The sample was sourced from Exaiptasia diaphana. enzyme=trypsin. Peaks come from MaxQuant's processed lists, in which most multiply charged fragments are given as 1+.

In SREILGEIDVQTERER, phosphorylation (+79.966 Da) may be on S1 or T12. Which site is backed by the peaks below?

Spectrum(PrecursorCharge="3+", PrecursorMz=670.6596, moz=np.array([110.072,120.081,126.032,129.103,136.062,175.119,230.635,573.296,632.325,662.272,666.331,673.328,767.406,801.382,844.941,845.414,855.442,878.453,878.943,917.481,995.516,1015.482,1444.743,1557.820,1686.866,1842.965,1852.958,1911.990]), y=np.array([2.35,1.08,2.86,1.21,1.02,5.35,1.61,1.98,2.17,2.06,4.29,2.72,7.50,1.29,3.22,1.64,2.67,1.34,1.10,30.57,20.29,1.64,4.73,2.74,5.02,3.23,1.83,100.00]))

Site = S1; peptide = S[Phospho]REILGEIDVQTERER. Supporting ion data: y7 at 917.481, y12 at 1444.743 and y14 at 1686.866. Fit: S1, not T12.

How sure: very strong, 99%
Explained peaks: {"y1 +R": 175.119, "y3^2 +RE": 230.635, "y7": 917.481, "y9^2 +ID": 573.296, "y11^2 +GE": 666.331, "y12 +L": 1444.743, "y13 +I": 1557.820, "y14 +E": 1686.866, "y15 +R": 1842.965, "y5-NH3": 673.328, "y6-NH3": 801.382, "y8-NH3": 1015.482, "b7-H3PO4": 767.406, "b9-H3PO4": 995.516}